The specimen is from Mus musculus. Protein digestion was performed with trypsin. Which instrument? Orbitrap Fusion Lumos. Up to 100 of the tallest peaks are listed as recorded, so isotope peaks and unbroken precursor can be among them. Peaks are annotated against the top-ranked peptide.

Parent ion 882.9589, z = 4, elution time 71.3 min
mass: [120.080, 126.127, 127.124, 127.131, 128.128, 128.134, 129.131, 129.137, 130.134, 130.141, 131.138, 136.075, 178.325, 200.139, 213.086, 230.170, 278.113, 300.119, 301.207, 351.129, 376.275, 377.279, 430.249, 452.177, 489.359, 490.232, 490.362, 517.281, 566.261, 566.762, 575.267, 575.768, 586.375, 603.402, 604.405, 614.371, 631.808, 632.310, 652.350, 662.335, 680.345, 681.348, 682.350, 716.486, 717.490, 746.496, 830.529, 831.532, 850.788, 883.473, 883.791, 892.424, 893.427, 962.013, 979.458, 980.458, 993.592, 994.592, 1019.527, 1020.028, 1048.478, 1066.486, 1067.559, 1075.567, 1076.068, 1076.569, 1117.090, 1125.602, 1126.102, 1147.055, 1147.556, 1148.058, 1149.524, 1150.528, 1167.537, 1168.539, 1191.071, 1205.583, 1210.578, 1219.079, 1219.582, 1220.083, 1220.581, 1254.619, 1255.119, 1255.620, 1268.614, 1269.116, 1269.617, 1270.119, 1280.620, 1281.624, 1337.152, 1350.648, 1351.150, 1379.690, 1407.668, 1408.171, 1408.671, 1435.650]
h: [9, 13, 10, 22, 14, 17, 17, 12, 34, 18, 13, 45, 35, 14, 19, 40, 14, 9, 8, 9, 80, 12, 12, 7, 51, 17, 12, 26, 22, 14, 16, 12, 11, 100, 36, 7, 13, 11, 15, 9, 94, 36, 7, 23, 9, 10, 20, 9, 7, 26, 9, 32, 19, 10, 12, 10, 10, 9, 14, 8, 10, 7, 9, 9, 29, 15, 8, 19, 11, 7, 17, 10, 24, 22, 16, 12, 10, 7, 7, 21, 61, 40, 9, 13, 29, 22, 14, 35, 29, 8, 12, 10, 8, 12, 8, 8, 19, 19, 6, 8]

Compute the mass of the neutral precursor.
3527.806 Da, where the mass equals 4 times (m/z − 1.00728).

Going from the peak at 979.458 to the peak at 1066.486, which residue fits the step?
Between the peaks lies a gap of 87.028, matching serine (S), for which the residue mass is 87.032.

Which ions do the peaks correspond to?
tag reporter = 126.127, tag reporter = 127.124, tag reporter = 127.131, tag reporter = 128.128, tag reporter = 128.134, tag reporter = 129.131, tag reporter = 129.137, tag reporter = 130.134, tag reporter = 130.141, tag reporter = 131.138, Imm-Y = 136.075, PD internal = 213.086, intact tag = 230.170, YN internal = 278.113, PDS internal = 300.119, b1 = 301.207, y1 = 376.275, y1 M+1 = 377.279, b2 = 430.249, y2 = 489.359, y2 M+1 = 490.362, b3 = 517.281, y3-NH3 = 586.375, y3 = 603.402, y3 M+1 = 604.405, a4 = 652.350, b4-H2O = 662.335, b4 = 680.345, b4 M+1 = 681.348, b4 M+2 = 682.350, y4 = 716.486, y4 M+1 = 717.490, y5 = 830.529, y5 M+1 = 831.532, y21^3 = 850.788, b6 = 892.424, b6 M+1 = 893.427, b7 = 979.458, b7 M+1 = 980.458, y6 = 993.592, y6 M+1 = 994.592, b8-H2O = 1048.478, b8 = 1066.486, y17^2 = 1075.567, b19^2 = 1147.055, b19^2 M+1 = 1147.556, b19^2 M+2 = 1148.058, b9-H2O = 1149.524, b9-H2O M+1 = 1150.528, b9 = 1167.537, b9 M+1 = 1168.539, b21-NH3^2 = 1210.578, b21^2 = 1219.079, b22^2 = 1268.614, b22^2 M+1 = 1269.116, b22^2 M+2 = 1269.617, b22^2 M+3 = 1270.119, b10 = 1280.620, b10 M+1 = 1281.624, b11 = 1379.690

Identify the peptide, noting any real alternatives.
(+229.16)-AESYPDSSTLVIDVAERDDSGVYNINLK(+229.16), probability 0.99

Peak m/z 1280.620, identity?
Peak at m/z 1280.620, assigned b10: the first 10 residues (AESYPDSSTL), charge 1+.